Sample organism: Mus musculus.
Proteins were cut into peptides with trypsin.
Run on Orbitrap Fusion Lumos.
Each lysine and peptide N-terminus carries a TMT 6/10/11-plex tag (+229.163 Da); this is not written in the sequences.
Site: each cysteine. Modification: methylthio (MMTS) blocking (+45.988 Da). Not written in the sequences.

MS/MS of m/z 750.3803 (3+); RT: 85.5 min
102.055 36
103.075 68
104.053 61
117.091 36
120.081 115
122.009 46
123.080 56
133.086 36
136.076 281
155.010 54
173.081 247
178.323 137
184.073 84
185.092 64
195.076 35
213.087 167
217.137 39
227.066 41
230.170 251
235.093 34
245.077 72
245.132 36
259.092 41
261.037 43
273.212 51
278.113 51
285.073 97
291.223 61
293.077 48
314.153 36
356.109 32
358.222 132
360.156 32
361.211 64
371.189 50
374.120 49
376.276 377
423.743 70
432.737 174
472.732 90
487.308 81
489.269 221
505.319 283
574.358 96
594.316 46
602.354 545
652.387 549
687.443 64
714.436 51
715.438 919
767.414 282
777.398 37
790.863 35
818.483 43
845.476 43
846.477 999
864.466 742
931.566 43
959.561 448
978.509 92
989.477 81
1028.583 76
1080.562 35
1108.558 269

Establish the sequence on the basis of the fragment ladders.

From precursor m/z 750.3803 and charge 3+, the neutral mass comes to 2248.119 Da.

With water plus a proton (19.018) as the starting point, the y ladder from the C-terminus reads:
y1 376.276: +357.258 = K(+229.16)
y2 505.319: +129.043 = E
y3 652.387: +147.068 = F
y4 767.414: +115.027 = D
y5 864.466: +97.052 = P
y6 978.509: +114.043 = N
From the end of the y ladder to the whole peptide (MH+): 1270.62 = a stretch that the mass alone does not identify

b ladder as read from the N-terminus, with a proton (1.007) as the base:
b1 361.211: +360.204 = M with the terminal +229.16
b2 489.269: +128.058 = Q
b3 602.354: +113.085 = L/I
b4 715.438: +113.084 = L/I
b5 846.477: +131.039 = M
b6 959.561: +113.084 = L/I
b7 1108.558: +148.997 = C(+45.99)

Given the precursor mass, the b ion at 1108.558 and the y ion at 978.509 break bonds that are 163.07 apart: Y

Record: peptide MQLIMLCYNPDFEK, matched; mass 2248.117 Da, calculated. These steps cannot tell L from I.

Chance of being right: 99%
Fragment assignments: 102.055 is imm E, 104.053 is imm M, 120.081 is imm F, 136.076 is imm Y, 185.092 is PD-28 internal, 213.087 is PD internal, 217.137 is IM-28 internal, 230.170 is whole tag, 245.132 is IM internal, 278.113 is YN internal, 360.156 is PDF internal, 361.211 is b1, 376.276 is y1, 432.737 is y5(2+), 487.308 is y2-18, 489.269 is b2, 505.319 is y2, 574.358 is a3, 602.354 is b3, 652.387 is y3, 687.443 is a4, 715.438 is b4, 767.414 is y4, 818.483 is a5, 846.477 is b5, 864.466 is y5, 931.566 is a6, 959.561 is b6, 978.509 is y6, 1080.562 is a7, 1108.558 is b7